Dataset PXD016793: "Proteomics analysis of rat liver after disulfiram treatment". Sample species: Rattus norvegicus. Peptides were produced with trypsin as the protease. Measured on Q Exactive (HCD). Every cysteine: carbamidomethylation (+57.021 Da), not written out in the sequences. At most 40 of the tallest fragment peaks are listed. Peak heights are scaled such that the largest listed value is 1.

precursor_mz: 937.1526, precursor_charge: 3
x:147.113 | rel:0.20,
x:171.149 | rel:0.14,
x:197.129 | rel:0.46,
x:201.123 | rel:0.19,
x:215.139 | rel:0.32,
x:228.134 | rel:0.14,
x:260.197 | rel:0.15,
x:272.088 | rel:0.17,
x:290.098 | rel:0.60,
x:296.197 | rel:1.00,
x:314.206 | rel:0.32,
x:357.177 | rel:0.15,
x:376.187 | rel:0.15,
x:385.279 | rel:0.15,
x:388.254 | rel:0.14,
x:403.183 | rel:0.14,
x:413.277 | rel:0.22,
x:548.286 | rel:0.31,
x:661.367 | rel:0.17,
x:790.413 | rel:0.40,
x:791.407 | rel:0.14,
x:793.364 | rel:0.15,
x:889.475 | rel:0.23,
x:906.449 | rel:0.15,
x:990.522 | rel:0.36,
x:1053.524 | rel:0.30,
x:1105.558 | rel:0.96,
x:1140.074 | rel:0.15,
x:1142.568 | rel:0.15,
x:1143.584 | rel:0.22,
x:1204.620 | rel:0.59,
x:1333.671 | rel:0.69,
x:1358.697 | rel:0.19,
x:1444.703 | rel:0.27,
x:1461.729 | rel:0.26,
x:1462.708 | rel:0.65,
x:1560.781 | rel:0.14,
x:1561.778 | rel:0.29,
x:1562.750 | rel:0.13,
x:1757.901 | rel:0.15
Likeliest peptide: SSDLKFELFPTSVSKDELQNHFIK 90%
Mods: none
Monoisotopic mass: 2808.4334 Da
Mass error: +0.9 ppm
Share of listed intensity explained: 14%
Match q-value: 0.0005
Source protein: UDP-glucuronosyltransferase (AC114845.1, F1M3E3)
Labelled peaks: 147.11 [y1], 260.20 [y2], 272.09 [b3-H2O], 290.10 [b3], 403.18 [b4], 1143.58 [y9], 1358.70 [y11]
Probable second peptide in the scan: ITVVQEVDTVEICGALK, charge 2, m/z 937.50; its peaks: 215.14 [b2], 314.21 [b3], 388.25 [y4], 413.28 [b4], 548.29 [y5], 661.37 [y6], 790.41 [y7], 1105.56 [y10], 1204.62 [y11], 1333.67 [y12], 1461.73 [y13]